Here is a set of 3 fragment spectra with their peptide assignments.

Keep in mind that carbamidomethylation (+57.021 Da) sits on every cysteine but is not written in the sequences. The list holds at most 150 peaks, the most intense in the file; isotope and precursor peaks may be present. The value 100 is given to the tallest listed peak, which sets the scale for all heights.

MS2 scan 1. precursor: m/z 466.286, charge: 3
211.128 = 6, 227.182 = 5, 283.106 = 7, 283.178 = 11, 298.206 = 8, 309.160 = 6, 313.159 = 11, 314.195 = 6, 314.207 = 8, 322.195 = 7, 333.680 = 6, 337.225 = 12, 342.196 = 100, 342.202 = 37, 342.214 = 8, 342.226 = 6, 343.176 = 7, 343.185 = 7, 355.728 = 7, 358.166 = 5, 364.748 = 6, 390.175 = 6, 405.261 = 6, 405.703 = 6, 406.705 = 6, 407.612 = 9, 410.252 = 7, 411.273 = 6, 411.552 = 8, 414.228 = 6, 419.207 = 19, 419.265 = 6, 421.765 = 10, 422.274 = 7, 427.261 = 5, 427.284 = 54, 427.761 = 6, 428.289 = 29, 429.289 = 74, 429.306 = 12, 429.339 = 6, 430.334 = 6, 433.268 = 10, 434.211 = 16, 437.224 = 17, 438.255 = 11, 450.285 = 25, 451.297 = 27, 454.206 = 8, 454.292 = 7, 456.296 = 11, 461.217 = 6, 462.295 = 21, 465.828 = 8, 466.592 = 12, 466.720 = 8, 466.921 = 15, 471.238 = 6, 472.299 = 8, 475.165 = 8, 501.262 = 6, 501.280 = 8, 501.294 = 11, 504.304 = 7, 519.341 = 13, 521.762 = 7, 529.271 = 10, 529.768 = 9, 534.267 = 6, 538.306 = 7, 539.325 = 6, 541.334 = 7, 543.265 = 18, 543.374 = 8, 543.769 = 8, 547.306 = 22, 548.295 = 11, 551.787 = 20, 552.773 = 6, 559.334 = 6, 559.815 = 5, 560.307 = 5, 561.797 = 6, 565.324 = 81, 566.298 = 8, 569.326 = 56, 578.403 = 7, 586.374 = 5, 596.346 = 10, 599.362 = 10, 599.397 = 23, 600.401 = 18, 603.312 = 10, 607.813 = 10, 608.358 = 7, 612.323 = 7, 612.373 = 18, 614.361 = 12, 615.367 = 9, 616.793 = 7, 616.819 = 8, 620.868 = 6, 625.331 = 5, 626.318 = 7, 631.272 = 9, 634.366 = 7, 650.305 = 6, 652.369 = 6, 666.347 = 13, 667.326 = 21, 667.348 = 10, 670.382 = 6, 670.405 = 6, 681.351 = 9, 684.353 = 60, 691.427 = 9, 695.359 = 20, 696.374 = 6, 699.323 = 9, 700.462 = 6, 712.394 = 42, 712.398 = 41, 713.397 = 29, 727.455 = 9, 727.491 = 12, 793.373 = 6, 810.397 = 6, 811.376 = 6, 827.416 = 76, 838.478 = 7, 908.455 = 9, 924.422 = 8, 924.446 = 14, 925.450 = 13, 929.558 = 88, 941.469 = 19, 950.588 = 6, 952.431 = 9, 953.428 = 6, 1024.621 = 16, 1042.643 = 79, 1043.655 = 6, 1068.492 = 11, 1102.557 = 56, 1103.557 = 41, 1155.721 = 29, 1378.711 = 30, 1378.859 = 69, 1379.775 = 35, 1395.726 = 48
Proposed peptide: QLIISDKGLPGKK, 0.99
Intensity explained: 18%; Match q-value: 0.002
Fragment assignments: 429.29 is y4 | 599.40 is y6 | 727.49 is y7 | 421.77 is y8(2+) | 929.56 is y9 | 1042.64 is y10 | 1155.72 is y11 | 670.38 is b6 | 1024.62 is y10-H2O | 337.23 is b3-H2O | 451.30 is b4-NH3 | 652.37 is b6-H2O | 838.48 is b8-NH3 | 950.59 is b9-H2O | 600.40 is y6+i | 1043.66 is y10+i

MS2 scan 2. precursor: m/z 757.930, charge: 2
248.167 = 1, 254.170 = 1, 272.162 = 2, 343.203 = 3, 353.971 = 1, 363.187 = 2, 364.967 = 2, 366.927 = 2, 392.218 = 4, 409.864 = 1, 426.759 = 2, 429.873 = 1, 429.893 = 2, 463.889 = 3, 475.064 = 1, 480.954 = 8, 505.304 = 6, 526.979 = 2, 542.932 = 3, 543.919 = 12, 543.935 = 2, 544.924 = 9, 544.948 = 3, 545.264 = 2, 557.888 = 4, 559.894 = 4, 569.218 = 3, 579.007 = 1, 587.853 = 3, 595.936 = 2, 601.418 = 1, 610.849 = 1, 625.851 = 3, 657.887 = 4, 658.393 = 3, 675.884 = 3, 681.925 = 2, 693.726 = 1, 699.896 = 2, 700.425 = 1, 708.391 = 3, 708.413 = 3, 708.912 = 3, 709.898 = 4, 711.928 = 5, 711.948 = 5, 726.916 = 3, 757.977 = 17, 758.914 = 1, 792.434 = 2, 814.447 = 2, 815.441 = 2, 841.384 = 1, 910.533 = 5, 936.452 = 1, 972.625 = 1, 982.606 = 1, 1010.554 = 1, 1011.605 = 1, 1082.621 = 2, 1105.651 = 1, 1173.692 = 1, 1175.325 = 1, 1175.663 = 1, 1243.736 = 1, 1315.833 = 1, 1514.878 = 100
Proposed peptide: VTAASDLRPVLGSTK, 0.90
Intensity explained: 50%; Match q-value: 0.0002
Fragment assignments: 248.17 is y2 | 392.22 is y4 | 505.30 is y5 | 1243.74 is y12 | 657.89 is y13(2+) | 708.39 is y14(2+) | 272.16 is b3 | 343.20 is b4 | 545.26 is b6 | 814.45 is b8 | 1010.55 is b10 | 699.90 is y14-NH3(2+) | 1105.65 is b11-H2O | 625.85 is b13-NH3(2+) | 675.88 is b14-H2O(2+) | 1514.88 is precursor | 658.39 is y13(2+)+i

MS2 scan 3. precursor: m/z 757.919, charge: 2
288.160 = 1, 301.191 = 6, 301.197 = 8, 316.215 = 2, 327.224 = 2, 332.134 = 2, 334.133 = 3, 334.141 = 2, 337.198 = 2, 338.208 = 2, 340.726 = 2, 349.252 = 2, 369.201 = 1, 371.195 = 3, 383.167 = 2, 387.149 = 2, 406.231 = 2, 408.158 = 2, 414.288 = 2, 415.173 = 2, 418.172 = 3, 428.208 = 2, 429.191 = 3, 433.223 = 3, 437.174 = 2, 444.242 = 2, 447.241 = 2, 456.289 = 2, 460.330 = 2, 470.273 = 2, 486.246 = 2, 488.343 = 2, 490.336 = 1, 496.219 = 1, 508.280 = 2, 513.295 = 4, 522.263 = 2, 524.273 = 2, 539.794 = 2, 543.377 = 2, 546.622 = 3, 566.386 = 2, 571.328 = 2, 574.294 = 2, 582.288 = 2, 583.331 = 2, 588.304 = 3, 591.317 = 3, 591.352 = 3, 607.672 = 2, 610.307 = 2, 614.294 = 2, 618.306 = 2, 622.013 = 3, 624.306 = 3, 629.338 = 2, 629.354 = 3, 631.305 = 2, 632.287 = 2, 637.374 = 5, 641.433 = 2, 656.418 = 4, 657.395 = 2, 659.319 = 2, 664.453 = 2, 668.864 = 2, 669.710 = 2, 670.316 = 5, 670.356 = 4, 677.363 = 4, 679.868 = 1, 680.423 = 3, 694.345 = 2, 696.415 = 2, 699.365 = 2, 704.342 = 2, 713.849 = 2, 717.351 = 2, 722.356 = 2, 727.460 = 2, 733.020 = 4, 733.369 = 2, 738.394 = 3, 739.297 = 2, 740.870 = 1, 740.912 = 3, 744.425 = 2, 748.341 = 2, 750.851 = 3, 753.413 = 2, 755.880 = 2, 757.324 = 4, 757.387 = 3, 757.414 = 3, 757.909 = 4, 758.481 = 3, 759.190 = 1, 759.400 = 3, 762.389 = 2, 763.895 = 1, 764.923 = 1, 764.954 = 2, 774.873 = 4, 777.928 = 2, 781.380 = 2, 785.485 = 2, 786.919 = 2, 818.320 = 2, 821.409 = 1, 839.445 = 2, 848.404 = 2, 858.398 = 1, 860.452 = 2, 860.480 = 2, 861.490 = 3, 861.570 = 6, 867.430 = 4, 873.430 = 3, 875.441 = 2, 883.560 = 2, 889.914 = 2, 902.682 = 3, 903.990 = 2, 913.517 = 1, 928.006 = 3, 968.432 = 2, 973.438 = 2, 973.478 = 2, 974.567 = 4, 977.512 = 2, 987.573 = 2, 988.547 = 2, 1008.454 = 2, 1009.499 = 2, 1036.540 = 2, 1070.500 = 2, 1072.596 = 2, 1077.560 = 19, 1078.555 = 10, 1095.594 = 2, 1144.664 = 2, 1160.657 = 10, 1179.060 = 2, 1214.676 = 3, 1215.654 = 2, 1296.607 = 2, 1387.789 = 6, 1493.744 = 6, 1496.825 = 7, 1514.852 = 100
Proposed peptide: GPSIWDAFVKIPGK, 0.90
Intensity explained: 27%; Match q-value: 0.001
Fragment assignments: 301.19 is y3 | 641.43 is y6 | 974.57 is y9 | 1160.66 is y10 | 637.37 is y11(2+) | 973.48 is b9 | 1214.68 is b11 | 1514.85 is precursor

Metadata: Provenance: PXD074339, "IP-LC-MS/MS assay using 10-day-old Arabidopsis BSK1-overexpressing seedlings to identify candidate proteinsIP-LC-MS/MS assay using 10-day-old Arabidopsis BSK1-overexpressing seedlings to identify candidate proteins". Material from Arabidopsis thaliana was analysed. The study seeks proteins that interact with the kinase BSK1 in Arabidopsis. Conditions of this sample: material: seedlings; time: 10 days; extract: anti-GFP immunoprecipitation. Proteins were cut into peptides with trypsin. Instrument: timsTOF Pro (fragmentation by CID).